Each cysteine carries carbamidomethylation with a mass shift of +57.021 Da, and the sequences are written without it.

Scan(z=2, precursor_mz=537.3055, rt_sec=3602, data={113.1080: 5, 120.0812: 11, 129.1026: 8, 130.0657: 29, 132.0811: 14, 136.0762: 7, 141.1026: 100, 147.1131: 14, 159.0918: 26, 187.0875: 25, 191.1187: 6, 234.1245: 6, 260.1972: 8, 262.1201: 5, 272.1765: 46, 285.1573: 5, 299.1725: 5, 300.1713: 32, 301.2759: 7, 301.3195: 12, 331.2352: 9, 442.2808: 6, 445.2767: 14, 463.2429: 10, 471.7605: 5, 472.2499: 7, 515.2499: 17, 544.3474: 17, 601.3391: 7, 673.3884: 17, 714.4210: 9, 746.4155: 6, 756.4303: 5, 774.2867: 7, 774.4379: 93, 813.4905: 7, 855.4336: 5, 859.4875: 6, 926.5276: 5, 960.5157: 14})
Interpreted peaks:
- 147.1131: y1
- 260.1972: y2
- 331.2352: y3
- 445.2767: y4
- 544.3474: y5
- 673.3884: y6
- 774.4379: y7
- 960.5157: y8
- 300.1713: b2
- 129.1026: y1-H2O
- 756.4303: y7-H2O
- 471.7605: y8-H2O(2+)
- 472.2499: y8-NH3(2+)
- 272.1765: a2
- 285.1573: int(VNA)
- 299.1725: int(NAL)
- 159.0918: Imm-W
Leading candidate: LWTEVNALK
Reliability: near certain
Other possibilities: none found
PTMs: none
Calculated mass: 1072.5917 Da
Mass error: +4.4 ppm
Cleavages seen: 8 of 8
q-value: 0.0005
Protein: C-type lectin domain family 3 member A (CLEC3A, O75596)
Location: 51-59
Order not shown by the fragments: none

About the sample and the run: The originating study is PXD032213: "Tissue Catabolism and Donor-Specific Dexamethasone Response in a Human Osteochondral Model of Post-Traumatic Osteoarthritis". The sample comes from Homo sapiens. Sample details: material: articular cartilage; clinical group: normal (Collins grade 0-1); treatment: no treatment; time: 21 days culture; medium: low-glucose phenol red-free DMEM. Proteins were digested with trypsin. The mass spectrometer used was Q Exactive HF-X, with HCD as the fragmentation method.